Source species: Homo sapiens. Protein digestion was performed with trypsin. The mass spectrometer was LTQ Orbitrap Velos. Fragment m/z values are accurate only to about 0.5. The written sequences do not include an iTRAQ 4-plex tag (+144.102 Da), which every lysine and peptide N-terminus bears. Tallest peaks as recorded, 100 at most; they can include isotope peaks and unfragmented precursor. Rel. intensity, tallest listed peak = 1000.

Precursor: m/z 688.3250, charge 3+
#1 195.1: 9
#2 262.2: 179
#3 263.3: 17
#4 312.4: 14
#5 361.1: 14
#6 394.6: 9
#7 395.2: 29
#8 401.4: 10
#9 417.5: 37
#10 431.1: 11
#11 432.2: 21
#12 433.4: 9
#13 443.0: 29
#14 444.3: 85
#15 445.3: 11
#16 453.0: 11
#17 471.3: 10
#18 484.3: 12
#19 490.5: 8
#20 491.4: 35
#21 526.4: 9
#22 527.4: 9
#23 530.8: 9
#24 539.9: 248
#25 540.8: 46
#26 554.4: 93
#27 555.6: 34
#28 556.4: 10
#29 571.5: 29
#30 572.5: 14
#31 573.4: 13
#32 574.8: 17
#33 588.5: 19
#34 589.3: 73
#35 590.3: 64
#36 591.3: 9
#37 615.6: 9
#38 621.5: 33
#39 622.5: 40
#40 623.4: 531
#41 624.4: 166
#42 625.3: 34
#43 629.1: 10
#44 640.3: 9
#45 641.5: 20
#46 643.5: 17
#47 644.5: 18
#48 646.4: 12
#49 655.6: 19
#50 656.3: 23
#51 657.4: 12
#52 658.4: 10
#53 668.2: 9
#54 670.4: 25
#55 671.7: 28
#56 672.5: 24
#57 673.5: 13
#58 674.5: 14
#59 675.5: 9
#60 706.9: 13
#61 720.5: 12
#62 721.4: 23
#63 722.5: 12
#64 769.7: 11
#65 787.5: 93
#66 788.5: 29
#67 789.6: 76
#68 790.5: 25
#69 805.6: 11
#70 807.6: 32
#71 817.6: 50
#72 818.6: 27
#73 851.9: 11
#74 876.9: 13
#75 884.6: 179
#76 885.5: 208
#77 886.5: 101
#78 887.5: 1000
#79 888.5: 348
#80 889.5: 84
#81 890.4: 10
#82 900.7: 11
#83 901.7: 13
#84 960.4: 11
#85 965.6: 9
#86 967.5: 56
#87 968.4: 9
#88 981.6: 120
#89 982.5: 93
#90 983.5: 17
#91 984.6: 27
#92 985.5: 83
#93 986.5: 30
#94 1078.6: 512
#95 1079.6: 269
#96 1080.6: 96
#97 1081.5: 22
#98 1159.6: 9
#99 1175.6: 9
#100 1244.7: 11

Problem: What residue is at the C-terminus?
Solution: That is arginine (R).

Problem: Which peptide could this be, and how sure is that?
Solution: KHS[+79.9663]PS[+79.9663]PPPPTPTESR (0.99)

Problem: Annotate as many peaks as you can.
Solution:
262.2 y2
589.3 y5
787.5 y7
884.6 y8
443.0 y8^2
981.6 y9
491.4 y9^2
1078.6 y10
539.9 y10^2
417.5 b1
554.4 b2
721.4 b3
985.5 b5
887.5 b5-H3PO4
967.5 b5-H2O
444.3 b5-H3PO4^2
984.6 b6-H3PO4
623.4 y11^2 or b3-H3PO4
722.5 b3 iso1
888.5 b5-H3PO4 iso1
968.4 b5-H2O iso1
982.5 y9 iso1
986.5 b5 iso1
1079.6 y10 iso1